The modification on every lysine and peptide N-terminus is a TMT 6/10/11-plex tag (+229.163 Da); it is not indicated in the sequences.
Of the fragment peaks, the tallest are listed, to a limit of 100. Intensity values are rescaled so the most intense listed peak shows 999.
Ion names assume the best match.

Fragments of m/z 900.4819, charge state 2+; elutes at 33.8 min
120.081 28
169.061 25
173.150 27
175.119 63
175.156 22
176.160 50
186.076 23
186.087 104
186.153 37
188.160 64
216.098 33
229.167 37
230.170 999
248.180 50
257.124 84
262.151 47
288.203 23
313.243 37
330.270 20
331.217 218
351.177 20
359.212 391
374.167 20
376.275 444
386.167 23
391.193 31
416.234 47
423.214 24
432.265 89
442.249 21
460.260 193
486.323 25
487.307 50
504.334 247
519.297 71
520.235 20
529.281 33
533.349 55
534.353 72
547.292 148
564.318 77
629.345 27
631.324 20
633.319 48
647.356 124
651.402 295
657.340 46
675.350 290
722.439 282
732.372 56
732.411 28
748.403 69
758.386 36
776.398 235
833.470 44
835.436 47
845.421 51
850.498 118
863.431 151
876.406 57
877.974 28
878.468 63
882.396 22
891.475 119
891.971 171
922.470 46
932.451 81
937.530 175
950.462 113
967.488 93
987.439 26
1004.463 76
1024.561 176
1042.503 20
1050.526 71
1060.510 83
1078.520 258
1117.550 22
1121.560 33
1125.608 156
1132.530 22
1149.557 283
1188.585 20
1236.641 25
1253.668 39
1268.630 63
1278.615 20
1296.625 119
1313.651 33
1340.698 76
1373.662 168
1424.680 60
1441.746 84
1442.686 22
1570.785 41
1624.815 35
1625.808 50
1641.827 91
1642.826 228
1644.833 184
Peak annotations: y1 +K at 376.275; y2 +Q at 504.334; y3 +F at 651.402; y4 +A at 722.439; y5 +Q at 850.498; y6 +S at 937.530; y7 +S at 1024.561; y8 +T at 1125.608; y9 +Q at 1253.668; y10 +S at 1340.698; y11 +T at 1441.746; b1 +E at 359.212; b2 +T at 460.260; b3 +S at 547.292; b4 +Q at 675.350; b5 +T at 776.398; b6 +S at 863.431; b7 +S at 950.462; b8 +Q at 1078.520; b9 +A at 1149.557; b10 +F at 1296.625; b11 +Q at 1424.680; y2-H2O at 486.323; y2-NH3 at 487.307; y5-NH3 at 833.470; y9-NH3 at 1236.641; b2-H2O at 442.249; b3-H2O at 529.281; b4-H2O at 657.340; b5-H2O at 758.386; b6-H2O at 845.421; b7-H2O at 932.451; b8-H2O at 1060.510; b9-NH3 at 1132.530; b10-H2O at 1278.615; a1 at 331.217; a2 at 432.265; a3 at 519.297; a4 at 647.356; a5 at 748.403; a6 at 835.436; a7 at 922.470; a8 at 1050.526; a9 at 1121.560; a10 at 1268.630; precursor-H2O++ at 891.475; precursor-NH3++ at 891.971; int(SQ) at 216.098; int(SSQA) at 374.167; imm F at 120.081; cleaved tag at 230.170
Assignment: ETSQTSSQAFQK (0.99)
Modified residues: only the fixed ones | Monoisotopic mass: 1798.9467 Da | Backbone bonds with an ion: 11 of 11 | From protein: LD21067p (PAPLA1, Q9VLS7) | Precursor neutral mass: 1798.949 Da

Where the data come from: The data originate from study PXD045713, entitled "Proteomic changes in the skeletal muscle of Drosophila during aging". Sample organism: Drosophila melanogaster. Sample conditions: run type: fraction series; strain: w1118; material: thorax (skeletal muscle), male; mixed conditions: age 1 week and 8 weeks; fraction: 12. The enzyme used for digestion was trypsin. Acquired on Orbitrap Fusion with HCD.